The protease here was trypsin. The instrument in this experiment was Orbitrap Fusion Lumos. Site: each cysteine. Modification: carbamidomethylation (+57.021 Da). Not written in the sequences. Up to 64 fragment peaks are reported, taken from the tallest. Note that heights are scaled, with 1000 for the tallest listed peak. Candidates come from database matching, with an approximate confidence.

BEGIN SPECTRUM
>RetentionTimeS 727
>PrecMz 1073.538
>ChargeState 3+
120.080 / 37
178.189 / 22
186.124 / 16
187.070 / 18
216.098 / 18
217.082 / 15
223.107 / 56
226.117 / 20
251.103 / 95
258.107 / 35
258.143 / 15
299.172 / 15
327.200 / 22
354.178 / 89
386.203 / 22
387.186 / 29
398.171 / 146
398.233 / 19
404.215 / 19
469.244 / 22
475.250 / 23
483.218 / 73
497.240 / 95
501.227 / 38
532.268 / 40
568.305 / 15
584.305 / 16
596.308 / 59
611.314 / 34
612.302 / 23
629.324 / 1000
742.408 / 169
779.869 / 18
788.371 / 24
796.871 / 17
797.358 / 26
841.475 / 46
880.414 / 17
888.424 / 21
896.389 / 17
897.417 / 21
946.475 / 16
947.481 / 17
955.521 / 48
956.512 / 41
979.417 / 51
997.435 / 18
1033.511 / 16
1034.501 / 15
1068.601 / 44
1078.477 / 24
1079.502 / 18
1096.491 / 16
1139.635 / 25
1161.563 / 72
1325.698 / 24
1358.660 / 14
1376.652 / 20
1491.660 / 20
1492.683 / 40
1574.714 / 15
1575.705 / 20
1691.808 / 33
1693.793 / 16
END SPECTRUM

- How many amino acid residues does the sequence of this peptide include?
  The peptide is 30 residues long.

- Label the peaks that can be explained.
    120.080 immonium F
  187.070 int(GE)
  216.098 int(SQ)
  217.082 int(DT)
  223.107 a2
  226.117 int(PGA)
  251.103 b2
  258.107 int(QE)
  258.143 y2-H2O
  299.172 int(ALN)
  327.200 int(LNV)
  354.178 int(PGAQ)
  386.203 y3-H2O
  387.186 y3-NH3
  398.171 b3
  404.215 y3
  469.244 a4
  475.250 y4
  483.218 int(PGAQE)
  497.240 b4
  532.268 y5
  596.308 b5
  611.314 y6-H2O
  612.302 y6-NH3
  629.324 y6
  742.408 y7
  796.871 b14++
  841.475 y8
  888.424 b16-NH3++
  946.475 b8
  947.481 b8 13C
  955.521 y9
  1033.511 b9
  1068.601 y10
  1139.635 y11
  1161.563 b10
  1325.698 y13
  1358.660 b12-H2O
  1376.652 b12
  1491.660 b13
  1574.714 b14-H2O
  1575.705 b14-NH3
  1691.808 b15

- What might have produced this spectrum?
  1. SYFVVVNHSQSQDTVTTGEALNVIPGAQEK, 99%

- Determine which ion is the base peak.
  Identity of m/z 629.324: y6 - the last 6 residues (PGAQEK), charge 1+.

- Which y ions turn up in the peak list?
  y3, y4, y5, y6, y7, y8, y9, y10, y11 and y13.

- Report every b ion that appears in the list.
  b2, b3, b4, b5, b8, b9, b10, b12, b13, b14 and b15.

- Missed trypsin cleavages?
  No.